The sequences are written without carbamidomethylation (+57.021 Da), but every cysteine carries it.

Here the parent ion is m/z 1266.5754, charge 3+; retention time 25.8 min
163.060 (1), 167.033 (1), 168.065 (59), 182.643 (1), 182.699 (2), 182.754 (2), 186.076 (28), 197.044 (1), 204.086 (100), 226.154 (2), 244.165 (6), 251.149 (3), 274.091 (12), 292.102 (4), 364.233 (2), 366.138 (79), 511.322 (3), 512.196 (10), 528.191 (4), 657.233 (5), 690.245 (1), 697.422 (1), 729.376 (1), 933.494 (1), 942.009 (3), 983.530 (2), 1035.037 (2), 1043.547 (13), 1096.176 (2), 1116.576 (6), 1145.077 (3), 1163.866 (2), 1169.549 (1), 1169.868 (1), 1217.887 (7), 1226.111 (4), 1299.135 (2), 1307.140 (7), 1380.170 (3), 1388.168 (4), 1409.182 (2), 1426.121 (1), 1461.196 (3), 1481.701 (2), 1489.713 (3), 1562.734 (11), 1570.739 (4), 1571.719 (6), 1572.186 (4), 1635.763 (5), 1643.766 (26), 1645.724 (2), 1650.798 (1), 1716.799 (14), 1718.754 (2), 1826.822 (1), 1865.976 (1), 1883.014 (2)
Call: LHINHNNLTESVGPLPK with an N-glycan of about 1915 Da, composition not settled
P(correct): 90%
Neutral mass: 3796.704 Da
What each peak is:
  204.086 ox HexNAc
  366.138 ox HexHexNAc
  168.065 ox HexNAc-2H2O
  186.076 ox HexNAc-H2O
  1043.547 Y1++
  512.196 ox HexHexNAcFuc
  1307.140 Y4++
  244.165 y2
  1116.576 Y1+Fuc++
  1226.111 Y3++
  528.191 ox Hex2HexNAc
  1388.168 Y5++
  511.322 y5
  251.149 b2
  1145.077 Y2++
  942.009 Y0++
  226.154 y2-H2O
  1883.014 Y0
  364.233 b3
  697.422 y7
  729.376 b6

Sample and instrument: Digestion: trypsin. Fragmentation type: HCD.